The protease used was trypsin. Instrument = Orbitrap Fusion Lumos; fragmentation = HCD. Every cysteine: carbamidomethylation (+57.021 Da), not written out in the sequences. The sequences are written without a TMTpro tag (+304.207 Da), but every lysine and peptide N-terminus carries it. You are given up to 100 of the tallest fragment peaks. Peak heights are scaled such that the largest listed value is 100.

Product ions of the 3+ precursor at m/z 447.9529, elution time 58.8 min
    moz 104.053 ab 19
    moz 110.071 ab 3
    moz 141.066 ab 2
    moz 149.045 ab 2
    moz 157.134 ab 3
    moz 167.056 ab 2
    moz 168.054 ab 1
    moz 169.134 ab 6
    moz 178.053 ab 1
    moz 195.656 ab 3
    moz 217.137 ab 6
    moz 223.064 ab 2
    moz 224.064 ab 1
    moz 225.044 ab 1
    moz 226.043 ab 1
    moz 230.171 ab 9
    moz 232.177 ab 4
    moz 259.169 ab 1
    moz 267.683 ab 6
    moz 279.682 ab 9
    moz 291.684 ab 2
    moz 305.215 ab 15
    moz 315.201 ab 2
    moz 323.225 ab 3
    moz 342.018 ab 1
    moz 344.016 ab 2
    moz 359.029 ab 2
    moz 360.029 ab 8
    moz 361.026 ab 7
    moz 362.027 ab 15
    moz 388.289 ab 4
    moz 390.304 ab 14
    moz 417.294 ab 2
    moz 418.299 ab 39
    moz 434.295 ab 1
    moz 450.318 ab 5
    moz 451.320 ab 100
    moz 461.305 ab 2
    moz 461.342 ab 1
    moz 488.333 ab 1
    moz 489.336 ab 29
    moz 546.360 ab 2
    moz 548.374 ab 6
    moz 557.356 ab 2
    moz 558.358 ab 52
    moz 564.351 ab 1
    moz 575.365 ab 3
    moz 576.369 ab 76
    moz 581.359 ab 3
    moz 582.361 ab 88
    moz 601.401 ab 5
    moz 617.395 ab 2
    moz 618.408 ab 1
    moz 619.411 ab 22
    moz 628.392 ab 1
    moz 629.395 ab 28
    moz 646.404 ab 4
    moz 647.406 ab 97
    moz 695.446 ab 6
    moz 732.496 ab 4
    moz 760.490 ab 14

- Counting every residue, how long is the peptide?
  The peptide is 7 residues long.

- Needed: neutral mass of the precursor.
  From (m/z − 1.00728) × 3 we get 1340.837 Da.

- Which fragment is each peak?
  M immonium (104.05) | y2++ (291.68) | intact tag (305.22) | a1 (390.30) | b1 (418.30) | y1-NH3 (434.30) | y1 (451.32) | a2 (461.34) | b2 (489.34) | a3 (548.37) | b3-H2O (558.36) | y2-H2O (564.35) | b3 (576.37) | y2 (582.36) | a4 (619.41) | b4-H2O (629.40) | b4 (647.41) | y3 (695.45) | a5 (732.50) | b5 (760.49)

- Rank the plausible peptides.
  IASAIMK
Estimated probability: 0.99

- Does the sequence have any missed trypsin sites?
  No, none.